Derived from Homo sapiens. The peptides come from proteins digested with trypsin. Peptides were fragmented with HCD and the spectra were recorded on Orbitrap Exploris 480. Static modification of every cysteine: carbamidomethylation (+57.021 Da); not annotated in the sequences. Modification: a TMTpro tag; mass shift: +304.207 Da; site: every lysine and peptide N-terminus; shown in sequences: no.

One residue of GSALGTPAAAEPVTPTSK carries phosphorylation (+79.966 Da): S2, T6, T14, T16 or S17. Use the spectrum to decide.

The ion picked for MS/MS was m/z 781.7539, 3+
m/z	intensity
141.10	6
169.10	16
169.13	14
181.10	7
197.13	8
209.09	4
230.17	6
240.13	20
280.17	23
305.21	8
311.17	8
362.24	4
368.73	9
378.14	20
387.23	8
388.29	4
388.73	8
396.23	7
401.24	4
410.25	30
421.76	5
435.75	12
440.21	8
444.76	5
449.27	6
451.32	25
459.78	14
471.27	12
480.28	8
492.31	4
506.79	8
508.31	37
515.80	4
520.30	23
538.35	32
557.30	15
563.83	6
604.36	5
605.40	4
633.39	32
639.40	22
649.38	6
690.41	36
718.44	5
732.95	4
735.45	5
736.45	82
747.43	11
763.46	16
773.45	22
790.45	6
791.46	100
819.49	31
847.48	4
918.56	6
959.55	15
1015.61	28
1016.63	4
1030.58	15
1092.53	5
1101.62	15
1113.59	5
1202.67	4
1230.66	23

Modification site T14, peptide GSALGTPAAAEPVT[Phospho]PTSK. The fragment evidence, y_4^2 at 368.73, y_3 at 639.40 and y_4 at 736.45, agrees with T14 but not with T16. Modification at T14 explains y_2 at 538.35, y_3 at 639.40 and y_4 at 736.45; modification at S17 does not. The fragment evidence, y_7^2 at 557.30, b_6 at 791.46 and b_11 at 1230.66, agrees with T14 but not with T6.

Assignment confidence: secure, 99%
What each peak is:
ion	m/z
b_6	791.46
y_4	736.45
y_7-H3PO4^2	508.31
b_5	690.41
b_4	633.39
y_2	538.35
y_5-H3PO4	819.49
y_5-H3PO4^2	410.25
y_7-H3PO4	1015.61
y_1	451.32
b_3	520.30
b_11	1230.66
y_3	639.40
b_6-H2O	773.45
int(PAA)	240.13
int(PVT[Phospho])	378.14
int(PA)	169.10
a_6	763.46
y_7^2	557.30
b_9	1030.58
b_10	1101.62
b_8	959.55
int(PV-CO)	169.13
y_6-H3PO4^2	459.78
y_4^2	368.73
int(PAAAE)	440.21
int(PV)	197.13
int(PAAA)	311.17
intact tag	305.21
int(PA-CO)	141.10
b_2	449.27
y_6-H3PO4	918.56
y_4-H2O	718.44
y_7	1113.59
a_3	492.31
b_1	362.24
a_11	1202.67
a_4	605.40